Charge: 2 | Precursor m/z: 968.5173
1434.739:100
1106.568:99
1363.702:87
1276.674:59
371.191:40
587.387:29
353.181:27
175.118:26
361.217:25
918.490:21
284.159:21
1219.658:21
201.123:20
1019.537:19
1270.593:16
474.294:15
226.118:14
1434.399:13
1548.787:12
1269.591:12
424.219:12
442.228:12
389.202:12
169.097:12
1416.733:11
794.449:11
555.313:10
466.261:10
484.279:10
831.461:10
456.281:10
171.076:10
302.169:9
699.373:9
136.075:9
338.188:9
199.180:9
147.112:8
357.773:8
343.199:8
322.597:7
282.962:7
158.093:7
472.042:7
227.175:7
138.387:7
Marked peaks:
mz,ion
175.12,y1
361.22,y3
587.39,y5
831.46,y7
918.49,y8
1019.54,y9
1106.57,y10
1219.66,y11
1276.67,y12
1363.70,y13
1434.74,y14
201.12,b2
302.17,b3
389.20,b4
158.09,y1-NH3
1416.73,y14-H2O
284.16,b3-H2O
371.19,b4-H2O
484.28,b5-H2O
555.31,b6-H2O
699.37,b8-H2O
199.18,int LL-CO
227.18,int LL
Peptide: LSTSIASGISTSEDLLSVR
How sure: very strong, 99%
Alternatives: none
Calculated monoisotopic mass: 1935.0161 Da
Error: +2.1 ppm
Backbone bonds with an ion: 14 of 18
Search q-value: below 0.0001
Protein match: Calcium-transporting ATPase 1 (ACA1, Q37145)
Protein's organism: Arabidopsis thaliana
Measured neutral mass: 1935.020 Da
Order not shown by the fragments: L1-S2, E13-D14, S17-V18

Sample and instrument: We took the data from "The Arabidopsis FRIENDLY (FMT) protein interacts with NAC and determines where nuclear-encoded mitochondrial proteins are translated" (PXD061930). This one is from Arabidopsis thaliana. Experimental condition: material: seedlings; time: 8 days growth, 6 h biotin labelling; medium: liquid medium; extract: streptavidin-purified biotinylated proteins, on-bead trypsin digest. Proteins were cut into peptides with trypsin. The instrument in this experiment was Q Exactive Plus.